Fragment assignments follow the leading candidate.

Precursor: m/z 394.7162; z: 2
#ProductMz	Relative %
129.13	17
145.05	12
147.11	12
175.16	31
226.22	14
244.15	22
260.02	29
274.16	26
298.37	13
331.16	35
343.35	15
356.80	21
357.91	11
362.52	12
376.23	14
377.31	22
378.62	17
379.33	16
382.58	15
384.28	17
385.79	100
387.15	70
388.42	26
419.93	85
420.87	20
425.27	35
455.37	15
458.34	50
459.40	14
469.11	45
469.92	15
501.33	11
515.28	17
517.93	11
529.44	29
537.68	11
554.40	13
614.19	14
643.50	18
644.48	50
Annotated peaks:
m/z 145.05: b2
m/z 175.16: y1
m/z 260.02: b3
m/z 274.16: y2
m/z 331.16: b4
m/z 384.28: b5-H2O
m/z 385.79: parent-H2O^2
m/z 387.15: y3
m/z 458.34: y4
m/z 459.40: y4 13C
m/z 515.28: b6
m/z 529.44: y5
m/z 614.19: b7
m/z 644.48: y6
Proposed peptides:
1. SGDAAIVR | firm
Modified residues: none
Calculated monoisotopic mass: 787.4188 Da
Precursor error: -1.2 ppm
Explained intensity: 48%
Bond coverage: 6 of 7

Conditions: The specimen is from Trypanosoma brucei brucei TREU927. enzyme=trypsin. What were the spectra measured on? LTQ Orbitrap Elite. Expect fragment mass errors of up to 0.5 m/z.